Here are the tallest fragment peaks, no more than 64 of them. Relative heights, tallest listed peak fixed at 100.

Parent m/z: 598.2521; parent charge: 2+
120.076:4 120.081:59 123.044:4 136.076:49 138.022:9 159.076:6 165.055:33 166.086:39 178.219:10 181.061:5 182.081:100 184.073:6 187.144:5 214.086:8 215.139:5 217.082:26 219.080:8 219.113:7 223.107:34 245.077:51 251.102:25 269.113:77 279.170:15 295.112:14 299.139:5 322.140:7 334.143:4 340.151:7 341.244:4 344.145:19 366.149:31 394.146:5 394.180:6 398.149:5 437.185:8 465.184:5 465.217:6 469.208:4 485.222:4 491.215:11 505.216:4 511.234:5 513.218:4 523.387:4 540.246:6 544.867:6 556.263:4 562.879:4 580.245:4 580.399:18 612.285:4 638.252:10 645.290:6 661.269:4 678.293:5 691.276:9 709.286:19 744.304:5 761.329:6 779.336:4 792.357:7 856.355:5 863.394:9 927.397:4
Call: DEVFM[+15.9949]AFASY, near certain, 99%
PTMs: oxidation on M5
Calculated mass: 1194.4903 Da
Intensity explained: 68%
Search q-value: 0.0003
Protein: Microsomal glutathione S-transferase 1 (MGST1, P10620)
Residues whose order the peaks leave open: D1-E2
Peak assignments:
182.081,y1
269.113,y2
120.081,Imm-F
245.077,b2
136.076,Imm-Y
366.149,int(FM[+15.9949]A)
217.082,a2
251.102,y2-H2O
709.286,b6
344.145,b3
295.112,int(FM[+15.9949])
491.215,b4
638.252,b5
863.394,b8-CH4SO
691.276,b6-H2O
219.080,int(M[+15.9949]A)
437.185,int(M[+15.9949]AFA)
219.113,int(AF)
340.151,y3
322.140,y3-H2O
792.357,b7-CH4SO
159.076,int(AS)
645.290,b6-CH4SO
465.217,int(VFM[+15.9949]A)
394.180,int(VFM[+15.9949])
540.246,y5-H2O
856.355,b7
469.208,y4-H2O
513.218,int(FM[+15.9949]AF)
927.397,b8

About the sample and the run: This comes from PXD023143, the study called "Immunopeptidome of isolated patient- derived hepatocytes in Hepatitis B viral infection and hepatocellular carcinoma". Species of origin: Homo sapiens. Sample details: extract: HLA-I bound peptides (immunoprecipitation). No enzymatic digestion preceded the measurement of these peptides. The peptide ions were fragmented by HCD; the mass spectrometer was Orbitrap Fusion Lumos.